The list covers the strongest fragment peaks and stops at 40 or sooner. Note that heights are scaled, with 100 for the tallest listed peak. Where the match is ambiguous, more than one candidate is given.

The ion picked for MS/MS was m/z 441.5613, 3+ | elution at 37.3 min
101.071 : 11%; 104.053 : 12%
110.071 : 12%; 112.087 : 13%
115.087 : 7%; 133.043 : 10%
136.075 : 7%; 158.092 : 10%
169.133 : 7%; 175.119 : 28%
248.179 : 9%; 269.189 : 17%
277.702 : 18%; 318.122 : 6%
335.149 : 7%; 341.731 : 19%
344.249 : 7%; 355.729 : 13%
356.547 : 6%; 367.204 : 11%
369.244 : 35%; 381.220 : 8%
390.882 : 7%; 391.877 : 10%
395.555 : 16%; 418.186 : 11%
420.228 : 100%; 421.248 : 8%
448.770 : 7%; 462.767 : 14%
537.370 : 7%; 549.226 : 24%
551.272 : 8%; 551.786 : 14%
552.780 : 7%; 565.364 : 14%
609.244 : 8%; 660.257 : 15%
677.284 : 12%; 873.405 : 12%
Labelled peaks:
m/z 420.228: prec-CH4SO³⁺
m/z 175.119: y1
m/z 549.226: y4-CH4SO
m/z 565.364: b3-NH3
m/z 112.087: Imm-R-NH3
m/z 355.729: b4²⁺
m/z 873.405: y7-CH4SO
m/z 677.284: y5-CH4SO
m/z 104.053: Imm-M
m/z 101.071: Imm-Q
m/z 418.186: y3-CH4SO
m/z 133.043: Imm-C(cam)
m/z 158.092: y1-NH3
m/z 421.248: b5²⁺
m/z 335.149: y2
m/z 318.122: y2-NH3
Proposed peptide: [+229.1629]-RPVQMM[+15.9949]C[+57.0215]R
Confidence: favoured, 80%
Other contenders: [+229.1629]-RPVQM[+15.9949]MC[+57.0215]R (outside chance, 15%)
Source protein: Leukocyte elastase inhibitor (Serpinb9, O08797)
Location: 193-200
Taxon: Mus musculus
Observed mass: 1321.662 Da

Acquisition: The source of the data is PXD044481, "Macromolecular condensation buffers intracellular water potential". The material is from Mus musculus. Sample details: material: primary lung fibroblasts; tmt channels: control, hypoosmotic, hyperosmotic, low temperature, high temperature (duplicates) mixed in one run. enzyme=trypsin. Measured on Q Exactive (HCD).